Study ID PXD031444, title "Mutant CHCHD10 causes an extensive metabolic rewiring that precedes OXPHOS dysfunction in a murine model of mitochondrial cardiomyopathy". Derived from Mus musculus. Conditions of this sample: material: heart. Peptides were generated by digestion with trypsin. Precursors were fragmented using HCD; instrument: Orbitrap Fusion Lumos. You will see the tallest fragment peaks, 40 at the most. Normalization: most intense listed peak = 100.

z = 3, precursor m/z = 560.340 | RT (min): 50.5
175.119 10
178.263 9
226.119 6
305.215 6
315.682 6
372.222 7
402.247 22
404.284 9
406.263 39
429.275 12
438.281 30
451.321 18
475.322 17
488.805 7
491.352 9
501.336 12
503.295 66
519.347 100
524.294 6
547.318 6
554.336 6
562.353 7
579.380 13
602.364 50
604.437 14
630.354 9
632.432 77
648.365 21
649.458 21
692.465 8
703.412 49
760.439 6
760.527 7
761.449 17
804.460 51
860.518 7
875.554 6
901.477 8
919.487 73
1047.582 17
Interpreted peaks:
175.119,y(1)
402.247,y(4)
503.295,y(5)
602.364,y(6)
703.412,y(7)
804.460,y(8)
919.487,y(9)
760.527,b(4)
875.554,b(5)
438.281,b(5)^2
488.805,b(6)^2
901.477,y(9)-18
429.275,b(5)-18^2
554.336,prec-18^3
305.215,intact tag
Ranking:
- TLLK[+304.2071]DTTVTGLGR (high)
Formula: C67[13C]7H132N18[15N]2O23
Matched intensity: 46%
Backbone bonds with an ion: 7 of 12
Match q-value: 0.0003
Protein: Trifunctional enzyme subunit alpha, mitochondrial (Hadha, Q8BMS1)
Organism: Mus musculus